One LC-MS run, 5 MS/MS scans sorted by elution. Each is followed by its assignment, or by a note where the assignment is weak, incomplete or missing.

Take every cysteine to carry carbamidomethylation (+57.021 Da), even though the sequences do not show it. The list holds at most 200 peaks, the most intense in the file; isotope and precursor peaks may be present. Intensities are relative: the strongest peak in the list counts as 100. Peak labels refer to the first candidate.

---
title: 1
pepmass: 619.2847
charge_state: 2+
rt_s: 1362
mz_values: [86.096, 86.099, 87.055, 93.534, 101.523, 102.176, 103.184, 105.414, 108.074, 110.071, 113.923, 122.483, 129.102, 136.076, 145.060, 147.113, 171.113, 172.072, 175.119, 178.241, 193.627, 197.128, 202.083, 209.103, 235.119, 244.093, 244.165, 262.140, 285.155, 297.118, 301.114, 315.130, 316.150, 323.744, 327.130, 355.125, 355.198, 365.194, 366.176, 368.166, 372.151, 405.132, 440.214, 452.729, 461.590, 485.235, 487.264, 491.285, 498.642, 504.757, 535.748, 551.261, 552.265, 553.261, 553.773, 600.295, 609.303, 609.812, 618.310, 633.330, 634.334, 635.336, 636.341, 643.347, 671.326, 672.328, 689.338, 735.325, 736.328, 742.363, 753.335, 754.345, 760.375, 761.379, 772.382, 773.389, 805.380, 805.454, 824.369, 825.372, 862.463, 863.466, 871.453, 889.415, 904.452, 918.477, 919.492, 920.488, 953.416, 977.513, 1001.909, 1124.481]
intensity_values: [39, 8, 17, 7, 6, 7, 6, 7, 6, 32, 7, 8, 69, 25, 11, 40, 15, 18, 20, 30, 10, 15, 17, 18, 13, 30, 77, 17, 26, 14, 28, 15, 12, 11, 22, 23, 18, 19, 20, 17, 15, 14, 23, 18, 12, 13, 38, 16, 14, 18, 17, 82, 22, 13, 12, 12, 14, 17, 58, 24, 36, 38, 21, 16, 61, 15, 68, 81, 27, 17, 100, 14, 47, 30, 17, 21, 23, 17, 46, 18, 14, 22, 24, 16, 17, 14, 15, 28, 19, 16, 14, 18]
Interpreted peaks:
L/I immonium	86.10
N immonium	87.06
b(2)	171.11
y(1)	175.12
b(3)	285.16
internal NEA-H2O	297.12
internal GNE	301.11
internal NEA	315.13
y(6)-H2O 2+	368.17
internal GNEA	372.15
b(5)	485.24
b(6)	671.33
b(6) isotope	672.33
y(6)-H2O	735.33
y(6)-H2O isotope	736.33
y(6)	753.34
y(6) isotope	754.35
y(7)	824.37
y(7) isotope	825.37
y(8)	953.42
y(10)	1124.48
Proposed peptides:
* LGNEAWGAM(diox)TR (confidence 0.50)
* LGNEAW(diox)GAMTR (confidence 0.35)
Too few site-determining ions to place the modification firmly.

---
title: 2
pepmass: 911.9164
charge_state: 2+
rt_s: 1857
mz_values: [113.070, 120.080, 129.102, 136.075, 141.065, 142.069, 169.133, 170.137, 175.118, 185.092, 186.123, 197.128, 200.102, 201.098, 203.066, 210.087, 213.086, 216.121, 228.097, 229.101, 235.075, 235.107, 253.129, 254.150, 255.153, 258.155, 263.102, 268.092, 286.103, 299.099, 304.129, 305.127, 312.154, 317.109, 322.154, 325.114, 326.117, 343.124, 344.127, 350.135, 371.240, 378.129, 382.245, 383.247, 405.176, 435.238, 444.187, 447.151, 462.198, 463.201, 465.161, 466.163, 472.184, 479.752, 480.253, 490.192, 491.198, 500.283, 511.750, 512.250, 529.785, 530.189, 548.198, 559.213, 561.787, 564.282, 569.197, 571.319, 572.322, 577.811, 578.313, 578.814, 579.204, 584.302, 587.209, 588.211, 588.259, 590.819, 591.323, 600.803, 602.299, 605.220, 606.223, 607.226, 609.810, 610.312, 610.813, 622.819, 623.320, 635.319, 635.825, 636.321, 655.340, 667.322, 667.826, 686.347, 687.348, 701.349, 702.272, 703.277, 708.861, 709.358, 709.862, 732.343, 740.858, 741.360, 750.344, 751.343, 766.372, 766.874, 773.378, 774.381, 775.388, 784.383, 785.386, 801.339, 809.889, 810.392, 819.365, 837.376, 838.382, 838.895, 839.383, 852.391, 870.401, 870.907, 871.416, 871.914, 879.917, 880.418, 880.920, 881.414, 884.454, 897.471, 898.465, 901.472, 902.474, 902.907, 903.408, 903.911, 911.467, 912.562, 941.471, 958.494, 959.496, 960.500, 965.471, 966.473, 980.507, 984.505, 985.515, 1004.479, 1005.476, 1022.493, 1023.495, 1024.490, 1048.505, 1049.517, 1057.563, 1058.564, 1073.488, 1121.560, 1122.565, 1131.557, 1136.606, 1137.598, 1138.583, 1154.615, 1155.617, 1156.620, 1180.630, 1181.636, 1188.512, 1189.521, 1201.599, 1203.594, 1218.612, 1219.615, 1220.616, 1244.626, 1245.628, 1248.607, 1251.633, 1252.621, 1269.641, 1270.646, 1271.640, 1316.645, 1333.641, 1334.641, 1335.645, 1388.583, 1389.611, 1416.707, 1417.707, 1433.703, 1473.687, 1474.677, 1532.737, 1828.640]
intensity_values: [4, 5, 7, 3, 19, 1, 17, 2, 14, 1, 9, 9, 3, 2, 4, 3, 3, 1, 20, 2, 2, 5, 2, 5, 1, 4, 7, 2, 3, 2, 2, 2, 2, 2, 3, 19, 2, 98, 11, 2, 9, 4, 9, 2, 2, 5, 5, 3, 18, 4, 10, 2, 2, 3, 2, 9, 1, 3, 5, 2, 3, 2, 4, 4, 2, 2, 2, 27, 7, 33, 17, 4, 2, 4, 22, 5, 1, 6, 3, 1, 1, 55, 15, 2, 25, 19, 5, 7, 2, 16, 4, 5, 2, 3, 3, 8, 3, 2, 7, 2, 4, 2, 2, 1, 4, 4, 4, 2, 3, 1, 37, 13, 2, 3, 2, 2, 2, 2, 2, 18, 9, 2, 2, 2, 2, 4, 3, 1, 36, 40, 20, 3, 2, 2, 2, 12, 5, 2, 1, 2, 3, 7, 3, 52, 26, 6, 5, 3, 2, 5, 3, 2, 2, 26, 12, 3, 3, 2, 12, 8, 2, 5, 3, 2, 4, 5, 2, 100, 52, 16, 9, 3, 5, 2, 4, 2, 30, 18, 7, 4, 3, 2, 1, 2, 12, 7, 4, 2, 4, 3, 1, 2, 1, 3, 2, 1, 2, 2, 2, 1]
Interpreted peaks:
a(2)	113.07
F immonium	120.08
b(2)	141.07
b(2) isotope	142.07
internal PV-CO	169.13
internal PV-CO isotope	170.14
y(1)	175.12
internal DP-CO	185.09
internal GK	186.12
internal PV	197.13
a(3)	200.10
internal SD	203.07
b(3)-H2O	210.09
internal DP	213.09
b(3)	228.10
b(3) isotope	229.10
internal DF-CO	235.11
internal PVG	254.15
internal PVG isotope	255.15
y(2)-CH4SO	258.16
internal DF	263.10
y(2)-NH3	305.13
internal DPV	312.15
y(2)	322.15
b(4)-H2O	325.11
b(4)-H2O isotope	326.12
b(4)	343.12
b(4) isotope	344.13
internal SDF	350.14
y(3)-CH4SO	371.24
internal DFD	378.13
internal PVGK	382.25
internal PVGK isotope	383.25
y(3)	435.24
a(5)	462.20
a(5) isotope	463.20
internal SDFD	465.16
internal SDFD isotope	466.16
b(5)-H2O	472.18
y(9)-CH4SO 2+	479.75
y(9)-CH4SO 2+ isotope	480.25
b(5)	490.19
b(5) isotope	491.20
y(4)-CH4SO	500.28
y(9) 2+	511.75
y(9) 2+ isotope	512.25
y(4)	564.28
y(5)-CH4SO	571.32
y(5)-CH4SO isotope	572.32
y(11)-CH4SO 2+	577.81
y(11)-CH4SO 2+ isotope	578.31
y(11)-CH4SO 2+ 2nd isotope	578.81
internal PVGKSD	584.30
b(6)-H2O	587.21
b(6)-H2O isotope	588.21
y(11)-H2O 2+	600.80
b(6)	605.22
b(6) isotope	606.22
b(6) 2nd isotope	607.23
y(11) 2+	609.81
y(11) 2+ isotope	610.31
y(11) 2+ 2nd isotope	610.81
y(5)	635.32
y(5) isotope	636.32
y(12) 2+	667.32
y(12) 2+ isotope	667.83
y(6)-CH4SO	686.35
y(6)-CH4SO isotope	687.35
b(7)	702.27
b(7) isotope	703.28
y(13)-CH4SO 2+	708.86
y(13)-CH4SO 2+ isotope	709.36
y(13)-CH4SO 2+ 2nd isotope	709.86
y(13) 2+	740.86
y(13) 2+ isotope	741.36
y(6)	750.34
y(6) isotope	751.34
y(7)-CH4SO	773.38
y(7)-CH4SO isotope	774.38
y(7)-CH4SO 2nd isotope	775.39
b(8)	801.34
y(7)-H2O	819.37
y(7)	837.38
y(7) isotope	838.38
y(7) 2nd isotope	839.38
y(16) 2+	870.40
precursor-CH4SO 2+	879.92
precursor-CH4SO 2+ isotope	880.42
precursor-CH4SO 2+ 2nd isotope	880.92
precursor-CH4SO 2+ 3rd isotope	881.41
y(8)-CH4SO	901.47
y(8)-CH4SO isotope	902.47
precursor-H2O 2+	902.91
precursor-H2O 2+ isotope	903.41
precursor-H2O 2+ 2nd isotope	903.91
y(9)-CH4SO	958.49
y(9)-CH4SO isotope	959.50
y(9)-CH4SO 2nd isotope	960.50
y(8)	965.47
y(8) isotope	966.47
y(9)-H2O	1004.48
y(9)-H2O isotope	1005.48
y(9)	1022.49
y(9) isotope	1023.50
y(9) 2nd isotope	1024.49
y(10)-CH4SO	1057.56
y(10)-CH4SO isotope	1058.56
b(11)	1073.49
y(10)	1121.56
y(10) isotope	1122.57
y(11)-CH4SO	1154.62
y(11)-CH4SO isotope	1155.62
y(11)-CH4SO 2nd isotope	1156.62
b(12)	1188.51
b(12) isotope	1189.52
y(11)	1218.61
y(11) isotope	1219.62
y(11) 2nd isotope	1220.62
y(12)-CH4SO	1269.64
y(12)-CH4SO isotope	1270.65
y(12)-CH4SO 2nd isotope	1271.64
y(12)	1333.64
y(12) isotope	1334.64
y(12) 2nd isotope	1335.65
b(14)	1388.58
y(13)-CH4SO	1416.71
y(13)-CH4SO isotope	1417.71
Proposed peptides:
* (+26)-GGSDFDPVGKSDAEIM(ox)R (confidence 0.90)
Mods: an acetaldehyde adduct on the N-terminus and oxidation on M16 | Intensity explained: 87%

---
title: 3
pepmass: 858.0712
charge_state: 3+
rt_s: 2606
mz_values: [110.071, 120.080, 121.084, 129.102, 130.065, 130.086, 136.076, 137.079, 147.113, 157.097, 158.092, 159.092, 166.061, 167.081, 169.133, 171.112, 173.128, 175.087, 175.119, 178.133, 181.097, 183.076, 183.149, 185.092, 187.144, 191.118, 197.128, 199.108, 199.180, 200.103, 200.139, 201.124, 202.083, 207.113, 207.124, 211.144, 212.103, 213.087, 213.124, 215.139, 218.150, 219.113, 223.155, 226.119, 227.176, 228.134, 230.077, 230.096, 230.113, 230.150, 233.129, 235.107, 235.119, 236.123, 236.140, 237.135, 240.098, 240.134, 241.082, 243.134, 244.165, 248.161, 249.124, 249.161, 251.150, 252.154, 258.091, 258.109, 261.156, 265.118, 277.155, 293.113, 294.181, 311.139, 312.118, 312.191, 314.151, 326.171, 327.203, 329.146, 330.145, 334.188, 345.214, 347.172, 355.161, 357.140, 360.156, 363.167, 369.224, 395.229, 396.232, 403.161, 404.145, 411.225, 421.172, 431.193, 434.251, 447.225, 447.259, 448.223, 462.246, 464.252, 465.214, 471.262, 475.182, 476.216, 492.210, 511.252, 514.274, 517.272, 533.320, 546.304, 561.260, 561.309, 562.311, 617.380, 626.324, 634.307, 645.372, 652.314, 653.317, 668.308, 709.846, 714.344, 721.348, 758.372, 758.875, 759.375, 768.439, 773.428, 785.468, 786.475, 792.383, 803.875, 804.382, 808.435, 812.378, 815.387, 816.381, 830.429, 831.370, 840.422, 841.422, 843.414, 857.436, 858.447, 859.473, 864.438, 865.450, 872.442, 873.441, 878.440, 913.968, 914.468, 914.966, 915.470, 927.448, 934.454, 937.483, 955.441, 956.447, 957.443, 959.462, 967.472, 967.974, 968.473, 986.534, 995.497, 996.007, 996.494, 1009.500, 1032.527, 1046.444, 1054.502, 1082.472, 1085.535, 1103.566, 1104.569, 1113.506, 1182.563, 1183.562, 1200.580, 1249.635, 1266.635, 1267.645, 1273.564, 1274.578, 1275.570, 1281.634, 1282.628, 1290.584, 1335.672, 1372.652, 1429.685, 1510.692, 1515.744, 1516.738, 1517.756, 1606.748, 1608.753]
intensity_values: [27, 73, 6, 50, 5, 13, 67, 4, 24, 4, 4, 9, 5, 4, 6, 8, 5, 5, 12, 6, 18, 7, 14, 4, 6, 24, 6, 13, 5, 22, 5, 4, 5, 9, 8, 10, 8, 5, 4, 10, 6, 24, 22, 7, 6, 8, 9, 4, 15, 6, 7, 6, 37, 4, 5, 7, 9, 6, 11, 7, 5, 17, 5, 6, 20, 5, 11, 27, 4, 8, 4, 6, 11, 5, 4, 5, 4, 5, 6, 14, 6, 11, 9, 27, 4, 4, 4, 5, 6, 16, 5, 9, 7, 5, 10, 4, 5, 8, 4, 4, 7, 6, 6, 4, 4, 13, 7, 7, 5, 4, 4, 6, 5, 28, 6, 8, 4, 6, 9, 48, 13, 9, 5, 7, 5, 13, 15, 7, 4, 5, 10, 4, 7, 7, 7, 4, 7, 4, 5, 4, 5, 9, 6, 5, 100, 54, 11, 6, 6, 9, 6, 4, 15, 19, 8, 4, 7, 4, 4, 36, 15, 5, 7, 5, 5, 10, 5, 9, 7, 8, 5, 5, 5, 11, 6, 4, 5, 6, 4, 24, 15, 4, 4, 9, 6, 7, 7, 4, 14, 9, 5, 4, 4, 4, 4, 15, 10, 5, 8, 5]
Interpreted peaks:
H immonium	110.07
F immonium	120.08
F immonium isotope	121.08
y(1)-H2O	129.10
y(1)-NH3	130.09
Y immonium	136.08
Y immonium isotope	137.08
y(1)	147.11
a(2)	191.12
b(2)	219.11
internal VGA	228.13
y(2)-H2O	230.15
y(2)	248.16
y(2) isotope	249.16
internal TLP-H2O	294.18
internal TLP	312.19
internal VGAV	327.20
internal AQE	329.15
b(3)-NH3	330.15
internal PHV	334.19
b(3)	347.17
y(3)	395.23
y(3) isotope	396.23
internal QEY-H2O	403.16
internal QEY	421.17
internal PHVGA	462.25
b(4)	476.22
internal AQEY	492.21
y(5)-H2O	634.31
y(5)	652.31
y(5) isotope	653.32
b(13) 2+	714.34
y(14) 2+	803.88
y(14) 2+ isotope	804.38
y(17) 2+	967.47
y(17) 2+ isotope	967.97
y(17) 2+ 2nd isotope	968.47
y(8)	1046.44
b(10)-H2O	1182.56
b(10)-H2O isotope	1183.56
b(10)	1200.58
y(11)	1273.56
b(11)-H2O	1281.63
b(11)-H2O isotope	1282.63
y(12)	1372.65
y(14)	1606.75
Proposed peptides:
* FAQEYP(ox)TLPHVGAVCAYPCFTK (confidence 0.30)

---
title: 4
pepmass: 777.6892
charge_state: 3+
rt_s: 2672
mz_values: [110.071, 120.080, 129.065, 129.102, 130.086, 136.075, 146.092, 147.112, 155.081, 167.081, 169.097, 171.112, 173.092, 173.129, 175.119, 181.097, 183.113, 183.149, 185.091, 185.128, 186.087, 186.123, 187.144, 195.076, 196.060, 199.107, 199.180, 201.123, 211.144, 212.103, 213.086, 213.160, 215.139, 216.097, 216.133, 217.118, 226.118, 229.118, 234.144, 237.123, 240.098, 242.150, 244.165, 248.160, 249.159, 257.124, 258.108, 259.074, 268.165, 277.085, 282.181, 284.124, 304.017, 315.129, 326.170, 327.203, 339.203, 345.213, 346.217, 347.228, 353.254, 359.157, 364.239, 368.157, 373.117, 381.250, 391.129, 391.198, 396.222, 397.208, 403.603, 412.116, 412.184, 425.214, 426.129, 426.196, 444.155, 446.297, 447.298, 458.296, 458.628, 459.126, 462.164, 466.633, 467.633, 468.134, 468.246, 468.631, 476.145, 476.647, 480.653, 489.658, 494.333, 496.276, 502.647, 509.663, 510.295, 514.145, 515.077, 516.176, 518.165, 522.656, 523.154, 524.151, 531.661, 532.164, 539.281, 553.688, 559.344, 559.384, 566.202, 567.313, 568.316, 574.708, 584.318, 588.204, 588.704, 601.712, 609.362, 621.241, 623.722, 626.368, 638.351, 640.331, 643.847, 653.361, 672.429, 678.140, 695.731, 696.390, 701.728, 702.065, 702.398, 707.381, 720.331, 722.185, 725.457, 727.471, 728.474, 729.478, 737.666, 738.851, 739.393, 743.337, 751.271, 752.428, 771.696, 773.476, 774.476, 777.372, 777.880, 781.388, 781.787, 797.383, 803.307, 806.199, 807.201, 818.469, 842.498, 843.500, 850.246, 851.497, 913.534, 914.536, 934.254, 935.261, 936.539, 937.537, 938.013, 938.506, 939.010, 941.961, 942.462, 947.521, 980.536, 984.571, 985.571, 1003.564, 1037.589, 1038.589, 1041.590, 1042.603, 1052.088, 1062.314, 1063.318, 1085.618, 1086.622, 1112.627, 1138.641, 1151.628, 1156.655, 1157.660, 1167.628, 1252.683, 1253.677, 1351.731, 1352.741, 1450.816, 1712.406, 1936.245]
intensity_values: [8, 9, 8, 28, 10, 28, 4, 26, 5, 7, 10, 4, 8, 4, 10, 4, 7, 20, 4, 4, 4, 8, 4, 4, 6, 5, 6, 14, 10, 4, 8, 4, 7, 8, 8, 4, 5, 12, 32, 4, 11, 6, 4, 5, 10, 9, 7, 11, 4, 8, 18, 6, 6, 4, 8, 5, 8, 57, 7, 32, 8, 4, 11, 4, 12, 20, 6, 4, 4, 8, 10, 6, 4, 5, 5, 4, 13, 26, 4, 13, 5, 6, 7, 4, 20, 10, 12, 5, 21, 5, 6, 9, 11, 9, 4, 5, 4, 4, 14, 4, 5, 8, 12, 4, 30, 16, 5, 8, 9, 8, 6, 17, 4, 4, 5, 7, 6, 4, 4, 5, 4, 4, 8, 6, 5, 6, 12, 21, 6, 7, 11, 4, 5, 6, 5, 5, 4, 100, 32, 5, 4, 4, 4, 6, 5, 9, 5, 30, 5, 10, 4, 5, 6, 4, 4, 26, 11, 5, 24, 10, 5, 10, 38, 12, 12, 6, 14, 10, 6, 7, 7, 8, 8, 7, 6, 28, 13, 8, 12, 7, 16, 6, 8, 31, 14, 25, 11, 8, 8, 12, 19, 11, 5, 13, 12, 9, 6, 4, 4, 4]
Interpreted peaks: no ion series assigned
Proposed peptides: none found

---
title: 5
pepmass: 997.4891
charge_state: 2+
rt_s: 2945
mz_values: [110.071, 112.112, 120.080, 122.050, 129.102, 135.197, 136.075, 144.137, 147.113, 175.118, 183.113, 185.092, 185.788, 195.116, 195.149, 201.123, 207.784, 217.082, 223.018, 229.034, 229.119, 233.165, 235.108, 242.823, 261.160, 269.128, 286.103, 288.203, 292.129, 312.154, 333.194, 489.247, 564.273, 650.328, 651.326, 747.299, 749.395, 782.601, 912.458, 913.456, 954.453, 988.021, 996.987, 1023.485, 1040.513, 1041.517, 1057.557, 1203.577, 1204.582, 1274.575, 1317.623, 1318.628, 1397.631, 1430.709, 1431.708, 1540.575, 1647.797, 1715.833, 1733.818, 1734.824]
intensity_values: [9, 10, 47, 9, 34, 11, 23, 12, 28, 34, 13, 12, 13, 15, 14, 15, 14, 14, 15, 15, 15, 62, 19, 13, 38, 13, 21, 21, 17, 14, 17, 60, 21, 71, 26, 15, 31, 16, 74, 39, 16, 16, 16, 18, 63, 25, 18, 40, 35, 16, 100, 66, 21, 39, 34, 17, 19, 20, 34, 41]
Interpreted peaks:
F immonium	120.08
Y immonium	136.08
y(1)	175.12
internal SE	217.08
a(2)	233.17
internal FS	235.11
b(2)	261.16
y(2)	288.20
internal YQ	292.13
y(3)-NH3	489.25
b(5)	564.27
y(5)	650.33
y(5) isotope	651.33
y(6)	749.40
y(7)	912.46
y(7) isotope	913.46
b(8)	954.45
y(8)-NH3	1023.49
y(8)	1040.51
y(8) isotope	1041.52
y(9)	1203.58
y(9) isotope	1204.58
y(10)	1317.62
y(10) isotope	1318.63
y(11)	1430.71
y(11) isotope	1431.71
y(14)	1733.82
y(14) isotope	1734.82
Proposed peptides:
* IFSSEINYQYVGSW(diox)LR (confidence 0.85)
Mods: dioxidation on W14 | Intensity explained: 69%

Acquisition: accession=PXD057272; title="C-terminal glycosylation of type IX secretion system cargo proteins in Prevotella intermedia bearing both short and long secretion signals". Organism of origin: Prevotella intermedia ATCC 25611 = DSM 20706. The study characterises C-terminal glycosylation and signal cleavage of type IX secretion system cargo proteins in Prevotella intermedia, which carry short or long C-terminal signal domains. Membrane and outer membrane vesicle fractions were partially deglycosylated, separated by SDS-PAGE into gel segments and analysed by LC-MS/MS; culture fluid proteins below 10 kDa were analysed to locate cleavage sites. Proteins were digested with trypsin. The data come from Orbitrap Fusion Lumos.